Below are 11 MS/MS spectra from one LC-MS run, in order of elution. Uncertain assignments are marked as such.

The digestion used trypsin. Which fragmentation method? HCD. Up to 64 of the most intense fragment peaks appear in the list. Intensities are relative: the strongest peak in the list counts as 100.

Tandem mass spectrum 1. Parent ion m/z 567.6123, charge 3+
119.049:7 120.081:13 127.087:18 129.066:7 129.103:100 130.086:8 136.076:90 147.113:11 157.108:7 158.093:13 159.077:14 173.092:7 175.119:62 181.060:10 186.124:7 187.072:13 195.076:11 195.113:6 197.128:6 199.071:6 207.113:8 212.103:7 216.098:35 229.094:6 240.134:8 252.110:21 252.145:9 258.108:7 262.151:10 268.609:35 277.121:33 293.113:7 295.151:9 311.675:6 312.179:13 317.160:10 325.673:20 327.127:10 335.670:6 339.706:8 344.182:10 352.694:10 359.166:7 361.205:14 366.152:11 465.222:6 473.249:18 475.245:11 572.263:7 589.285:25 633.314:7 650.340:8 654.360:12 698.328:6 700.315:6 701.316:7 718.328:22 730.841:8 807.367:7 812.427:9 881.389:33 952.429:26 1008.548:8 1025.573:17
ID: LK(+43.01)HNNVAYENYHR, probability 0.65 / (+43.01)-LKHNNVAYENYHR, probability 0.20 / another sequence or form, probability 0.15
The site of the modification is ambiguous.
Matched peaks, taking the likeliest candidate:
136.076 → immonium Y
157.108 → y1-H2O
158.093 → y1-NH3
175.119 → y1
312.179 → y2
317.160 → b5-NH3²⁺
325.673 → b5²⁺
366.152 → internal HNN
465.222 → internal HNNV
475.245 → y3
572.263 → y4-NH3
589.285 → y4
633.314 → b5-NH3
650.340 → b5
700.315 → y5-H2O
718.328 → y5
881.389 → y6
952.429 → y7

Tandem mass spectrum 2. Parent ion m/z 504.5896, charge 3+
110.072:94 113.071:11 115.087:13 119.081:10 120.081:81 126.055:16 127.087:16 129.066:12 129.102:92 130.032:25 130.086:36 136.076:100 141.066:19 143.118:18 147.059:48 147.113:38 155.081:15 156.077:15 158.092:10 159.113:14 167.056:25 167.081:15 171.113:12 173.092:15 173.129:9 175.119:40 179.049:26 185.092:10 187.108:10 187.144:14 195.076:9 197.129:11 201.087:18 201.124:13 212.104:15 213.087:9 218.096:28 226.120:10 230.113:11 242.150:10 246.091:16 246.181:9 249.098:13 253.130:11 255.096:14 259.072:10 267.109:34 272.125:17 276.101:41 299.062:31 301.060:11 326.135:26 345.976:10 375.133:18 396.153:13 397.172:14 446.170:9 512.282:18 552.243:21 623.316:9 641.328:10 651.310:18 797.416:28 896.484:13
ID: C(+71.04)AEAAVVGVEHEVK, probability 0.75 / another sequence or form, probability 0.25
Matched peaks:
110.072 → immonium H
129.102 → y1-H2O
130.086 → y1-NH3
147.059 → a1
147.113 → y1
218.096 → a2
242.150 → internal AAV
246.091 → b2
246.181 → y2
272.125 → internal AEA
375.133 → b3
396.153 → internal EHE
446.170 → b4
512.282 → y4
623.316 → y5-H2O
641.328 → y5
797.416 → y7
896.484 → y8

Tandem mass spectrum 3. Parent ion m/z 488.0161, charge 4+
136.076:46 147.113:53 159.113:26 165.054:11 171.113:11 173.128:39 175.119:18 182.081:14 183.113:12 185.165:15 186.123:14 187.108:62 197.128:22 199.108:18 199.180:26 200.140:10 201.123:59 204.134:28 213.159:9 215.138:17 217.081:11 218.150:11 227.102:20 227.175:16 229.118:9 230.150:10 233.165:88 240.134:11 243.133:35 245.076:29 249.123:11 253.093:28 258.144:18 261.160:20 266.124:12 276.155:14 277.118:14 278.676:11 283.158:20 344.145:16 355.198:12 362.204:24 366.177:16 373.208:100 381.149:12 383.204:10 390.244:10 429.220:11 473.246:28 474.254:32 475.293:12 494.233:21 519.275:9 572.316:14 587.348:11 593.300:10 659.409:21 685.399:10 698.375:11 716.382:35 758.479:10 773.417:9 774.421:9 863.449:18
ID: LDHQVQFGQHVALLGSAK isolated at M+1, probability 0.99
Molecular formula: C87H138N26O25
Backbone bonds with an ion: 10 of 17
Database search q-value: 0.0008
Matched peaks:
147.113 → y1
200.140 → y2-H2O
201.123 → a2
218.150 → y2
229.118 → b2
362.204 → y4
366.177 → b3
475.293 → y5
494.233 → b4
593.300 → b5
659.409 → y7
758.479 → y8

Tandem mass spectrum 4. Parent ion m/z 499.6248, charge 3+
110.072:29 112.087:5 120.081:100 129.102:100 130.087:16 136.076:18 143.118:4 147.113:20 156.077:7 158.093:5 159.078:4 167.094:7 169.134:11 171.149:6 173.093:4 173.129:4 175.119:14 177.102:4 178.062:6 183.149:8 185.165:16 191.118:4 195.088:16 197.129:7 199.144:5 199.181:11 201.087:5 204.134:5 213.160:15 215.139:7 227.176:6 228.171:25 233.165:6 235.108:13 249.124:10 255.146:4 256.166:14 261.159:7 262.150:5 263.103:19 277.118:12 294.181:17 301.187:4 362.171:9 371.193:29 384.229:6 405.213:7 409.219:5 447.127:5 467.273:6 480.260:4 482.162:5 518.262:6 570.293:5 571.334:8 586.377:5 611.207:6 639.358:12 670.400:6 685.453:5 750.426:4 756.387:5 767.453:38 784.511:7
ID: (+57.02)-VVDFVIPVNRPGK, probability 0.65 / VVD(+57.02)FVIPVNRPGK, probability 0.05 / another sequence or form, probability 0.30
The site of the modification is ambiguous.
Matched peaks, taking the likeliest candidate:
112.087 → immonium R-NH3
120.081 → immonium F
129.102 → a1
130.087 → y1-NH3
147.113 → y1
169.134 → internal PV-CO
185.165 → internal VI-CO
197.129 → internal PV
204.134 → y2
213.160 → internal VI
228.171 → a2
235.108 → internal DF-CO
256.166 → b2
263.103 → internal DF
301.187 → y3
362.171 → internal VDF
371.193 → b3
384.229 → y7²⁺
467.273 → internal PVNR
518.262 → b4
571.334 → y5
670.400 → y6
750.426 → y7-NH3
767.453 → y7

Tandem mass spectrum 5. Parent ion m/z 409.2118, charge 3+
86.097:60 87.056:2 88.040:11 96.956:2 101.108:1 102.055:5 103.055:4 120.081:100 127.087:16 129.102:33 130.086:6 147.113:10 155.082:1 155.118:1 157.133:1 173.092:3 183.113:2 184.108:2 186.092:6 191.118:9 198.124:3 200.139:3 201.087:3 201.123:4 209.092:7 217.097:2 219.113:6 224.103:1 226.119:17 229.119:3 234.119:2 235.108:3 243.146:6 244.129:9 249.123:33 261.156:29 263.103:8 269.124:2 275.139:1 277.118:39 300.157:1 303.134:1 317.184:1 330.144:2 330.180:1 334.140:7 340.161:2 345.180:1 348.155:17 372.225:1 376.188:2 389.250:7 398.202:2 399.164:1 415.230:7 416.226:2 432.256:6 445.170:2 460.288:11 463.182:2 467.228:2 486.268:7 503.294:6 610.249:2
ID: FEAFDLAK(+43.01)NK, probability 0.90
Molecular formula: C56H84N14O17
Backbone bonds with an ion: 7 of 9
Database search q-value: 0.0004
Matched peaks:
86.097 → immonium L/I
87.056 → immonium N
88.040 → immonium D
101.108 → immonium K
102.055 → immonium E
120.081 → immonium F
129.102 → y1-H2O
130.086 → y1-NH3
147.113 → y1
173.092 → internal EA-CO
191.118 → internal AF-CO
201.087 → internal EA
201.123 → internal DL-CO
219.113 → internal AF
229.119 → internal DL
235.108 → internal FD-CO
243.146 → y2-H2O
244.129 → y2-NH3
249.123 → a2
261.156 → y2
263.103 → internal FD
277.118 → b2
300.157 → internal DLA
330.144 → b3-H2O
334.140 → internal AFD
348.155 → b3
376.188 → internal FDL
415.230 → y3-NH3
432.256 → y3
463.182 → internal EAFD
486.268 → y4-NH3
503.294 → y4
610.249 → b5

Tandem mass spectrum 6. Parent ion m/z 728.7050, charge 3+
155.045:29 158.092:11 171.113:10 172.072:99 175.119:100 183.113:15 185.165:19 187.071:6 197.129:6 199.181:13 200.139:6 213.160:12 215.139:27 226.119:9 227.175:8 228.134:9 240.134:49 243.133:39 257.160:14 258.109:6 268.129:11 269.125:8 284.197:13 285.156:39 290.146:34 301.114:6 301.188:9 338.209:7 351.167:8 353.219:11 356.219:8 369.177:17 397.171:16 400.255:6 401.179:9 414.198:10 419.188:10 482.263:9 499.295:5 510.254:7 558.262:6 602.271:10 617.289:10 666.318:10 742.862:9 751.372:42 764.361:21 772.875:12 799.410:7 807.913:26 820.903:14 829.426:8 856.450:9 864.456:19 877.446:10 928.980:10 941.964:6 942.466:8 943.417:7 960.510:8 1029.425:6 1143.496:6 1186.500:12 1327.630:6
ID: no reliable match

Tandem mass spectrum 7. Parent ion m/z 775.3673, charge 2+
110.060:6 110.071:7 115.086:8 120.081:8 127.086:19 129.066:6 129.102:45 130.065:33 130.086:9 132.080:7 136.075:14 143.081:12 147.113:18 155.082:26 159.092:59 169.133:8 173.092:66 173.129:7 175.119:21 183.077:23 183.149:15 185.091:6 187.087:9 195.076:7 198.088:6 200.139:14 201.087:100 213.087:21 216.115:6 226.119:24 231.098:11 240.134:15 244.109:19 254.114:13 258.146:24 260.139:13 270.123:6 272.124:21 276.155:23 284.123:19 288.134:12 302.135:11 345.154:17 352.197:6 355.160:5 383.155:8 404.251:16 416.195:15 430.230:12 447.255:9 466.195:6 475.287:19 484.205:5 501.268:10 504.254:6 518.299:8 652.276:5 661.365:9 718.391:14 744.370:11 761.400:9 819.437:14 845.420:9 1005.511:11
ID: unknown

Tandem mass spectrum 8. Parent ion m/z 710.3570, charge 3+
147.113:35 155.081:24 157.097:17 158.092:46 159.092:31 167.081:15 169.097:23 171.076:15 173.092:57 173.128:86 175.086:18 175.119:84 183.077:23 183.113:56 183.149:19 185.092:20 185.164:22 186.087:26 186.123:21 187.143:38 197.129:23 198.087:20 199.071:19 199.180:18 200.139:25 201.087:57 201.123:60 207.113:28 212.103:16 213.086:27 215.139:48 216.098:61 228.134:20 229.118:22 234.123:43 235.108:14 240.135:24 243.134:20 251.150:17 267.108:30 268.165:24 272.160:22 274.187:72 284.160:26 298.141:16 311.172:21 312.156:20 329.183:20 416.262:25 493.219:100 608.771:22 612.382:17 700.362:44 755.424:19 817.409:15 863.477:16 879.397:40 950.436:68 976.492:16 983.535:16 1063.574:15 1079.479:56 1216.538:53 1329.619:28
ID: VTTNLTAVIHEAGLTDGC(+71.04)SR, probability 0.40 / another sequence or form, probability 0.60
Matched peaks:
158.092 → y1-NH3
173.128 → a2
175.119 → y1
183.113 → b2-H2O
201.123 → b2
272.160 → internal TAV
284.160 → b3-H2O
311.172 → internal TNL-H2O
329.183 → internal TNL
493.219 → y4
608.771 → y11²⁺
879.397 → y8
950.436 → y9
1079.479 → y10
1216.538 → y11
1329.619 → y12

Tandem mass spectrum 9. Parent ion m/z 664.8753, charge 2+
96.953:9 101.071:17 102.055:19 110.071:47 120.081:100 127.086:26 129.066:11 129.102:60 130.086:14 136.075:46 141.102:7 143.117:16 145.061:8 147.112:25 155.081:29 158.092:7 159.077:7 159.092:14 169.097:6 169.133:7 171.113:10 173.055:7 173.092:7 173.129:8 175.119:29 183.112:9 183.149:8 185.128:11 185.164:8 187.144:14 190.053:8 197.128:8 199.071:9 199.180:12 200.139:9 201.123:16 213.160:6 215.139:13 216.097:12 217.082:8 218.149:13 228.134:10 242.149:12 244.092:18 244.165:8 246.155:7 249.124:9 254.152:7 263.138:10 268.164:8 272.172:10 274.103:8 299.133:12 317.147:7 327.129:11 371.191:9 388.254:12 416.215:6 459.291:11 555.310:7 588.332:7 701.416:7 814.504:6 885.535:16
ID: TN(+0.98)GAVALLEAGLAK, probability 0.98
Molecular formula: C58H101N15O20
Backbone bonds with an ion: 10 of 13
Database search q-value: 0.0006
Matched peaks:
102.055 → immonium E
129.102 → y1-H2O
130.086 → y1-NH3
147.112 → y1
199.071 → b2-H2O
200.139 → y2-H2O
201.123 → y2-NH3
217.082 → b2
218.149 → y2
274.103 → b3
327.129 → b4-H2O
388.254 → y4
459.291 → y5
588.332 → y6
701.416 → y7
814.504 → y8
885.535 → y9

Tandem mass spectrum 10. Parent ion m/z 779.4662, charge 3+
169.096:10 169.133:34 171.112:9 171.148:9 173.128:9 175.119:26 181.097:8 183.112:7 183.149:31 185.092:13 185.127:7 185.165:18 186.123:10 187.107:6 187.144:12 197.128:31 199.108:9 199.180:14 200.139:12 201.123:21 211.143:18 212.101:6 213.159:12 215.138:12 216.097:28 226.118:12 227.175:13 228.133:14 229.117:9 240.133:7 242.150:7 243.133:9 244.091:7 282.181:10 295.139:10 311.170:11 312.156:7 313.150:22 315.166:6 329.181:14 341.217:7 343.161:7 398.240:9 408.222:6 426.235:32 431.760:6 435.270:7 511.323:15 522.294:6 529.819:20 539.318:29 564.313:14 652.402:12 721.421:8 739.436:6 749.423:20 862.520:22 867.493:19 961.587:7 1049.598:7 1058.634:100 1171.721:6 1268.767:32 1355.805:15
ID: LPTDIISKISPLPVLK(+57.02)EIFR, probability 0.65 / LPTDILSKISPLPVLK(+57.02)EIFR, probability 0.05 / another sequence or form, probability 0.30
These differ only by I and L, which have the same mass.
Matched peaks, taking the likeliest candidate:
175.119 → y1
183.149 → a2
211.143 → b2
431.760 → y6²⁺
435.270 → y3
522.294 → b5-H2O
529.819 → y8²⁺
564.313 → y4
749.423 → y5
862.520 → y6
961.587 → y7
1058.634 → y8
1171.721 → y9
1268.767 → y10
1355.805 → y11

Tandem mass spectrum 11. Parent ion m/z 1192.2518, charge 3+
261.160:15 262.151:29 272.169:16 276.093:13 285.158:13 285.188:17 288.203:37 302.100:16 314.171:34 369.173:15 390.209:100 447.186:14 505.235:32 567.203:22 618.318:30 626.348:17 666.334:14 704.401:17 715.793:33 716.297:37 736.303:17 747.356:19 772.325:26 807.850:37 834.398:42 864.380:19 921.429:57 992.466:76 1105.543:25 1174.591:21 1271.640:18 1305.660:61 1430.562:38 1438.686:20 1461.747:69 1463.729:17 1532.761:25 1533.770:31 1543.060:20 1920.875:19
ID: YSSDNPESSTYAAGLALEALAGVISLASSEIDQSR isolated at M+2, probability 0.90
Molecular formula: C152H242N40O59
Backbone bonds with an ion: 14 of 34
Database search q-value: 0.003
Matched peaks:
262.151 → y2
314.171 → internal ALE
390.209 → y3
505.235 → y4
567.203 → b5
618.318 → y5
747.356 → y6
834.398 → y7
921.429 → y8
992.466 → y9
1105.543 → y10
1305.660 → y12
1430.562 → b14
1461.747 → y14
1532.761 → y15
1533.770 → y15 M+1